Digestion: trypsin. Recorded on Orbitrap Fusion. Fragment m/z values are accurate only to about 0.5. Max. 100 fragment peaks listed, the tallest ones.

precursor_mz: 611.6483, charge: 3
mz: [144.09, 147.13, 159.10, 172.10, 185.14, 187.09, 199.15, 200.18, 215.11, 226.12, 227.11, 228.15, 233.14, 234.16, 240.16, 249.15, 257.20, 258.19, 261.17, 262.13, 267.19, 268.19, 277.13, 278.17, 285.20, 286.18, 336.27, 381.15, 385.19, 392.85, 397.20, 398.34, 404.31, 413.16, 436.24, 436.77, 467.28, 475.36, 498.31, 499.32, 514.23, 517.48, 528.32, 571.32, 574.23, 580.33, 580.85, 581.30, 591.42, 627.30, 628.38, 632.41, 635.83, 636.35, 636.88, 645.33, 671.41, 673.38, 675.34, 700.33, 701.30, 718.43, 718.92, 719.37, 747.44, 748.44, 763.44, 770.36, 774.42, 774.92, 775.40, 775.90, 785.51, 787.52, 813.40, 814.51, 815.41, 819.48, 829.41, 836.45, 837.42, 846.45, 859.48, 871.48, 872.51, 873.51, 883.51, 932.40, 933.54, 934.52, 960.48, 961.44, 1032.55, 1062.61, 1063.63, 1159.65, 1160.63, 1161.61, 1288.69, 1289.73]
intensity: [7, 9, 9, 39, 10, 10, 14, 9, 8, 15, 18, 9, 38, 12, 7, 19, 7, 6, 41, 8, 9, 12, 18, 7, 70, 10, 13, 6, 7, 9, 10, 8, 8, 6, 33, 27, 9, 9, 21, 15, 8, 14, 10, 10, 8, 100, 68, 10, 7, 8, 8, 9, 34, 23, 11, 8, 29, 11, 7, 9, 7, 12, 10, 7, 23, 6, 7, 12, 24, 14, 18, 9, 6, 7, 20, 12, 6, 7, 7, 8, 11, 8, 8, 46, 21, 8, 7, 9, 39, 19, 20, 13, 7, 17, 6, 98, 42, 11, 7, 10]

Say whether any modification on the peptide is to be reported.
No modification to report.

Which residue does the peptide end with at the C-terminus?
K = lysine.

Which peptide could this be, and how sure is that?
1. NGLLFEPESVDDLKEK (prob. 99%)

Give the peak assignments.
a2 144.09
y1 147.13
b2 172.10
a3 257.20
b3-H2O 267.19
b3-NH3 268.19
b3 285.20
y3 404.31
y8^2+ 467.28
b5-NH3 528.32
y10^2+ 580.33
y5 632.41
y11-H2O^2+ 635.83
y12^2+ 718.43
y6 747.44
y6 iso1 748.44
y13^2+ 774.92
y7-NH3 829.41
y7 846.45
b8-NH3 883.51
y8 933.54
y8 iso1 934.52
y9 1062.61
y9 iso1 1063.63
y10 1159.65
y10 iso1 1160.63
y11 1288.69